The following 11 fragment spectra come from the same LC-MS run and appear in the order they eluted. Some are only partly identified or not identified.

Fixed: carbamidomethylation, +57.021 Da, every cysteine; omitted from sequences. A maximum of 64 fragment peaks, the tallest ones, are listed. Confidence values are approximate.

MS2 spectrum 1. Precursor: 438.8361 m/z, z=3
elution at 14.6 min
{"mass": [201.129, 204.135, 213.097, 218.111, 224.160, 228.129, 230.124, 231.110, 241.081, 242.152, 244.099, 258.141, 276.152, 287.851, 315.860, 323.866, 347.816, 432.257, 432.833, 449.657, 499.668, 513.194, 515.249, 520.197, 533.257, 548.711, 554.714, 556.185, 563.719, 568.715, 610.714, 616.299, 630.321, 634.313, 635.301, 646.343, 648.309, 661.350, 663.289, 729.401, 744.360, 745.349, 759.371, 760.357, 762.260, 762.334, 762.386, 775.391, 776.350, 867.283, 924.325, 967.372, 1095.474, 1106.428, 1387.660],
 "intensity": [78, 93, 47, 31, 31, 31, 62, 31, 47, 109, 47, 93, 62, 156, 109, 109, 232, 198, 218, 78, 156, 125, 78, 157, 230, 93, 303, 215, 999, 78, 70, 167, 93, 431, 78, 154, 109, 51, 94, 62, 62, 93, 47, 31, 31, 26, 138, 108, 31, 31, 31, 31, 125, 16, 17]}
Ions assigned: nothing assigned
Call: none found

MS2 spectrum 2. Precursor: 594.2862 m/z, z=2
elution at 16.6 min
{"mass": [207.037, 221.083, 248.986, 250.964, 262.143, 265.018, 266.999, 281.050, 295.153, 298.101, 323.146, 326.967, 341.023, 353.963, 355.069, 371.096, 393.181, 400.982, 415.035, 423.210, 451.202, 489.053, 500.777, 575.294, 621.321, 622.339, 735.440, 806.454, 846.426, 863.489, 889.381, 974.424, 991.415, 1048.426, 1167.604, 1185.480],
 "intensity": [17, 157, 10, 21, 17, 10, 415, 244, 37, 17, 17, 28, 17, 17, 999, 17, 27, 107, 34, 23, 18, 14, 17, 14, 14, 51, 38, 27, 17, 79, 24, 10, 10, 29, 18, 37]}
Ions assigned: nothing assigned
Call: unassigned

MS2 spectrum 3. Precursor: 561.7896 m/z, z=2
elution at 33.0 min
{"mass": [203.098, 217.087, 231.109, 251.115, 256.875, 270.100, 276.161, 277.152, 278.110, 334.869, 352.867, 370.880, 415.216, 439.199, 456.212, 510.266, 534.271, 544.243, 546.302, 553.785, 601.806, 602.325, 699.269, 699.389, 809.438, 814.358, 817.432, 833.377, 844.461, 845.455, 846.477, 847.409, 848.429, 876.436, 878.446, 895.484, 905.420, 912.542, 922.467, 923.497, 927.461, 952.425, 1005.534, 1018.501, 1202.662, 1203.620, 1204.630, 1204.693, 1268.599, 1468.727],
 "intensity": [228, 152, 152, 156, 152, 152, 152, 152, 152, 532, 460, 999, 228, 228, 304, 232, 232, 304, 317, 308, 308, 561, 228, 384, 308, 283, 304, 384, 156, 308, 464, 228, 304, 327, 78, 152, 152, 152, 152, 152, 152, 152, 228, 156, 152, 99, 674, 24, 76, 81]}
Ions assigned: nothing assigned
Call: no peptide assigned

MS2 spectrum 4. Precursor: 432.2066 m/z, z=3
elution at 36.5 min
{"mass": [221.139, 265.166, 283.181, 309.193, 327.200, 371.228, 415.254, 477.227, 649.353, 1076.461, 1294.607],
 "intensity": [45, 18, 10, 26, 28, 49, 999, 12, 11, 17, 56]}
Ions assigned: nothing assigned
Call: not identified

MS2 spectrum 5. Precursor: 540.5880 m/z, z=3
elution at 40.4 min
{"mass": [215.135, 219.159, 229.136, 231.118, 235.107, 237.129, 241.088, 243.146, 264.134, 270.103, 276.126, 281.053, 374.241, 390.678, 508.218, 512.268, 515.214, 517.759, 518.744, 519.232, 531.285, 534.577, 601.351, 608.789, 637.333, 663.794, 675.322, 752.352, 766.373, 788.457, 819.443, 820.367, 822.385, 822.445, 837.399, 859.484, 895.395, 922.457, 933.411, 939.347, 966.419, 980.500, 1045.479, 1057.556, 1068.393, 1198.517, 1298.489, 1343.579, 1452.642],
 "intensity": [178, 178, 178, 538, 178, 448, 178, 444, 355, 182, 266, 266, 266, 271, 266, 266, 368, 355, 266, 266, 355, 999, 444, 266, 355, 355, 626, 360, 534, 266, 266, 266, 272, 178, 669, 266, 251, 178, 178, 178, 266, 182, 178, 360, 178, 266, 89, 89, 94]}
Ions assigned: nothing assigned
Call: unknown

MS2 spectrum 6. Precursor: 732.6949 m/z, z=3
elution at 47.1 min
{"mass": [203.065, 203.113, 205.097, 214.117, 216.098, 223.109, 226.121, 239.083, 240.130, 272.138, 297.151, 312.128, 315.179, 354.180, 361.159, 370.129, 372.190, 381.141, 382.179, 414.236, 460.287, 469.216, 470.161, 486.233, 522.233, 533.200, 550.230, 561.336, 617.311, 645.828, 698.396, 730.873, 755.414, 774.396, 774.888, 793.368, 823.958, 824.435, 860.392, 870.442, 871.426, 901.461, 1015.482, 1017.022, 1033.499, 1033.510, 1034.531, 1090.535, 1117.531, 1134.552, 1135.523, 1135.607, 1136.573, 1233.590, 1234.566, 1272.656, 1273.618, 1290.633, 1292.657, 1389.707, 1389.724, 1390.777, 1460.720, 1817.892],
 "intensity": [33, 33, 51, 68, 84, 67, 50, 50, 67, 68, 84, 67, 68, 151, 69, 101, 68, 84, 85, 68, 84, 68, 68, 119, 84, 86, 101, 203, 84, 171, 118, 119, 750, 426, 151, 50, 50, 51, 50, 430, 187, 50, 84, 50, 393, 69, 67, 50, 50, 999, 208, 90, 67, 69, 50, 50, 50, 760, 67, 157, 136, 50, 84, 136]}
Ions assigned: nothing assigned
Call: unassigned

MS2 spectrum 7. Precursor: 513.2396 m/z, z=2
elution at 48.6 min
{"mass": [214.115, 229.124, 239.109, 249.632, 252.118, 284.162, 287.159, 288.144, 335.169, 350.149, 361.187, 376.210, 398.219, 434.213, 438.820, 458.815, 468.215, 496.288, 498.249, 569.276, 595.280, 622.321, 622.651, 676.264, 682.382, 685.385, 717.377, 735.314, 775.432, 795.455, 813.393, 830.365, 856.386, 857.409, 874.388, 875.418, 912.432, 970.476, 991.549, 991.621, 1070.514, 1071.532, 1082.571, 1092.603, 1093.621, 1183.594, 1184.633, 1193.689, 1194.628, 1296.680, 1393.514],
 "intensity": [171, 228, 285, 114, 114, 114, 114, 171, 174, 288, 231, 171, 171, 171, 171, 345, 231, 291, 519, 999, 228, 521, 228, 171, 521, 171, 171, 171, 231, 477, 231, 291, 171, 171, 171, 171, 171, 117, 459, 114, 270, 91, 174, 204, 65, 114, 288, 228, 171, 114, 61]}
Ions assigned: nothing assigned
Call: no reliable match

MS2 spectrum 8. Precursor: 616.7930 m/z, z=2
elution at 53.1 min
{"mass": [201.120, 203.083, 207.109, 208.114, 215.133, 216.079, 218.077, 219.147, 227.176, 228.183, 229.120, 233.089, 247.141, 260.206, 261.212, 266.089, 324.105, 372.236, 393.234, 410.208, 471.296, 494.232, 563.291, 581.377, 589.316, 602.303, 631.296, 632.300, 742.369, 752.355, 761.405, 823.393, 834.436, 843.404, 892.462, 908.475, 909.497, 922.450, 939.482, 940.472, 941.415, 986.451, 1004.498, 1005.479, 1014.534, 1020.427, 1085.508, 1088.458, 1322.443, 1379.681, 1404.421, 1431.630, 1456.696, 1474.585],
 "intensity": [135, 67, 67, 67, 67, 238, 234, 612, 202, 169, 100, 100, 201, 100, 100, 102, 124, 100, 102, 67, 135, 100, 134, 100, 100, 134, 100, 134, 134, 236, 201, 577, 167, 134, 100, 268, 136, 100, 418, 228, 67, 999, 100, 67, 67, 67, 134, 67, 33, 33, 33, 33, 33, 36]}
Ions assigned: y6 = 752.355 | y7 +A = 823.393 | y8 +Y = 986.451 | y9 +V = 1085.508 | b2 +FV = 247.141 | b3 +Y = 410.208 | a2 = 219.147
Call: FVYANNMAFR
Probability: 0.50
Alternative assignments: none

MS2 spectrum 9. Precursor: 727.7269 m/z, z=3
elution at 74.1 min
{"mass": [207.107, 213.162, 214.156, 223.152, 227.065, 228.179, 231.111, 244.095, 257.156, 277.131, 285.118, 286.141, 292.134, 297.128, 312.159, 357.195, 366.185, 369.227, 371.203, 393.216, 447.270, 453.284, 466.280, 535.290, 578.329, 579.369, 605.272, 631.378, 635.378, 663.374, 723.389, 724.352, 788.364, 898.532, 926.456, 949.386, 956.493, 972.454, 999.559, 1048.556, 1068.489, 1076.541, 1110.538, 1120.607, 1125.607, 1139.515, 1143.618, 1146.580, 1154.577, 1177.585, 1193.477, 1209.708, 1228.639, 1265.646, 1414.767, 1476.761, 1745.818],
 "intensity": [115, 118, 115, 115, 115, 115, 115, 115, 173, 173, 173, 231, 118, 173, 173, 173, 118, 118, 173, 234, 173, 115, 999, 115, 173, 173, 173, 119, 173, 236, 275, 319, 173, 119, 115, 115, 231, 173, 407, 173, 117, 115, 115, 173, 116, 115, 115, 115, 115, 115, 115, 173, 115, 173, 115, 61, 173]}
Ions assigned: y3 +PPR = 369.227 | y4 +P = 466.280 | y5 +L = 579.369 | y8 +YGV = 898.532 | y9 +T = 999.559 | y11 +PI = 1209.708 | b4-H2O = 285.118 | b13-H2O = 1265.646
Call: AGSSVVGWDIPITYGVLPPPR
Probability: 0.90
Alternative assignments: none
Modified residues: none; Chemical formula: C102H157N25O28; Precursor mass error: -1.9 ppm

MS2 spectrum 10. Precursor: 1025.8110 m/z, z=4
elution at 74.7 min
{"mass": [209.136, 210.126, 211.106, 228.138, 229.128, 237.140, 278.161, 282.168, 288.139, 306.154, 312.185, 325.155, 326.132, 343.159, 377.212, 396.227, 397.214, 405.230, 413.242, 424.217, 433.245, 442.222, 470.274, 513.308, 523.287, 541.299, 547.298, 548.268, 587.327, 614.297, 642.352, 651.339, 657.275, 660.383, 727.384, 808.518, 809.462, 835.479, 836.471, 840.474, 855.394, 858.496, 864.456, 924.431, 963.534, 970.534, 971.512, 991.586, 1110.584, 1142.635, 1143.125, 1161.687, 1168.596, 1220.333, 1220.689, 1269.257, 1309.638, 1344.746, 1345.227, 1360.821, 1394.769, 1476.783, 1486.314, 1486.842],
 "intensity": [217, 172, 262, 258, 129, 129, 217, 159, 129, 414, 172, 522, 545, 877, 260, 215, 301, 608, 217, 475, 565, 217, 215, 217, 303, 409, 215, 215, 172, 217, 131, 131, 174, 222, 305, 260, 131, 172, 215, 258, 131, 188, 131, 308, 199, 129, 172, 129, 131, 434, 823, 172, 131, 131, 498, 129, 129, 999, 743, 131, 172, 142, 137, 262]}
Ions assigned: y5 = 433.245 | y6 +D = 548.268 | y22²⁺ = 1142.635 | y25³⁺ +AHV = 864.456 | y26²⁺ +P = 1344.746 | y29²⁺ +GIL = 1486.314 | y36³⁺ = 1220.333 | b2 +QV = 228.138 | b3 +D = 343.159 | b4 +V = 442.222 | b2-H2O = 210.126 | b2-NH3 = 211.106 | b3-H2O = 325.155 | b3-NH3 = 326.132 | b4-H2O = 424.217 | b12-H2O = 1168.596 | b14-H2O = 1394.769 | PAH internal = 306.154 | PTLT internal = 413.242 | PTLTGA internal = 541.299
Call: QVDVPTLTGAFGILPAHVPTLQVLRPGVVTVFNDDGSAAK
Probability: 0.60
Alternative assignments: none

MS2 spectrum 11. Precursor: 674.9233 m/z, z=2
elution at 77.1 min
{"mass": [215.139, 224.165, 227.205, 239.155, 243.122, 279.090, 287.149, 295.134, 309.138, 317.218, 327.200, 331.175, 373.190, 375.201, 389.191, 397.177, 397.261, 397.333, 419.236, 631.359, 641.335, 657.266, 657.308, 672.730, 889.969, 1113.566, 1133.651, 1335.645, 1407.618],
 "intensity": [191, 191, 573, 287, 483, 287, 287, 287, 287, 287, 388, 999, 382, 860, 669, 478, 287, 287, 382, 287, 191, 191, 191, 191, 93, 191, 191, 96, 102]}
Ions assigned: nothing assigned
Call: no confident match

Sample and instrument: Biological source: Oncorhynchus mykiss. Recorded for this sample: material: posterior intestinal mucosa; treatment: mock exposure (sterile tryptic soya broth); time: 3 days post exposure; extract: FASP tryptic digest. The protein sample was treated with trypsin for digestion. Run on TripleTOF 5600.